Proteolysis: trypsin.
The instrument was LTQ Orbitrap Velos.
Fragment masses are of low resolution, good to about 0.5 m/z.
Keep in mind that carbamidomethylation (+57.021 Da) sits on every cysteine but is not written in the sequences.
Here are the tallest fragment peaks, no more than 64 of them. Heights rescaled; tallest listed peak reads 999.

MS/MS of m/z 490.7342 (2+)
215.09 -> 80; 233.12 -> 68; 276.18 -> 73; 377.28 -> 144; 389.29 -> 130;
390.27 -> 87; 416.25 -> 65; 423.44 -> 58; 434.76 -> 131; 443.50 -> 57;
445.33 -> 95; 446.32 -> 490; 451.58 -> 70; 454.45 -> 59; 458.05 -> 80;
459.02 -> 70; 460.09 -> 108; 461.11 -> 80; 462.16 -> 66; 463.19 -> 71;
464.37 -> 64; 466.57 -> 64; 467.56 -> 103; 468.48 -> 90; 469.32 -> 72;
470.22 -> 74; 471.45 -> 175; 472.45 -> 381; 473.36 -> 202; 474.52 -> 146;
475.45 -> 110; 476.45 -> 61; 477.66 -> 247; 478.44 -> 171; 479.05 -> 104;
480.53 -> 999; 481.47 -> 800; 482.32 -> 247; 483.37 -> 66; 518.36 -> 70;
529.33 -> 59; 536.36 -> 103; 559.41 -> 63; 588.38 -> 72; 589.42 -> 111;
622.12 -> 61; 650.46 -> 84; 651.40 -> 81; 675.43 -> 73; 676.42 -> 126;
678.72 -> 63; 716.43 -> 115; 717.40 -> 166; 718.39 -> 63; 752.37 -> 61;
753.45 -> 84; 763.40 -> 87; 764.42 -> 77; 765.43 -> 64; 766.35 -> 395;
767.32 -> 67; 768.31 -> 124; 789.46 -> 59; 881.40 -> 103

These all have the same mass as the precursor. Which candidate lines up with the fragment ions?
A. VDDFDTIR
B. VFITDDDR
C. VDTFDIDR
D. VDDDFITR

Answer: D (VDDDFITR). The b and y ion matches total 6 for A, 2 for B, 5 for C and 8 for D.

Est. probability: 99%
Identified fragments: 276.18 [y2] | 389.29 [y3] | 536.36 [y4] | 766.35 [y6] | 881.40 [y7] | 215.09 [b2] | 445.33 [b4] | 518.36 [y4-H2O] | 767.32 [y6 M+1]